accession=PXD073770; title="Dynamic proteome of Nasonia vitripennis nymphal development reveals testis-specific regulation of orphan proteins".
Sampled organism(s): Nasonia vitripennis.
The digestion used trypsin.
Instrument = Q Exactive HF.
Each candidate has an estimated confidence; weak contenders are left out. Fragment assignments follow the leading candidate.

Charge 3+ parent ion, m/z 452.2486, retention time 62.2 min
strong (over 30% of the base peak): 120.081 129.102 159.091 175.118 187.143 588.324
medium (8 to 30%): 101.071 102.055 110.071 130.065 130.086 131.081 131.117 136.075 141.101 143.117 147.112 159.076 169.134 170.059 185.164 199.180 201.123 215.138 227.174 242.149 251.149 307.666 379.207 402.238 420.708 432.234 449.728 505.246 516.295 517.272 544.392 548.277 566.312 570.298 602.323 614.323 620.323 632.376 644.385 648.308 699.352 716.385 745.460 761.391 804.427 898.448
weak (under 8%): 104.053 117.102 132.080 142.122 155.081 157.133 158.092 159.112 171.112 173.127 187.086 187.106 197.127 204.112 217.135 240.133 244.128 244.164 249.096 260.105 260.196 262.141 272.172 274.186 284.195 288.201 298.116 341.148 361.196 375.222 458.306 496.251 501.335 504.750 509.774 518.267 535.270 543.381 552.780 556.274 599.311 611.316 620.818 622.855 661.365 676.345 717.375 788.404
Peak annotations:
| m/z | ion |
|---|---|
| 175.12 | y1 |
| 361.20 | y2 |
| 432.23 | y3 |
| 648.31 | y5 |
| 761.39 | y6 |
| 898.45 | y7 |
| 449.73 | y7^2+ |
| 570.30 | y9^2+ |
| 215.14 | b2 |
| 158.09 | y1-17 |
| 504.75 | y8-18^2+ |
| 505.25 | y8-17^2+ |
| 197.13 | b2-18 |
| 187.14 | a2 |
| 379.21 | internal LQH |
| 101.07 | imm Q |
| 102.06 | imm E |
| 110.07 | imm H |
| 159.09 | imm W |
Top candidate: TILQHLSEAWR at M+1 (probable, 90%)
PTMs: none; Matched intensity: 32%; Cleavages seen: 7 of 10; Observed mass: 1353.724 Da (M+1 peak)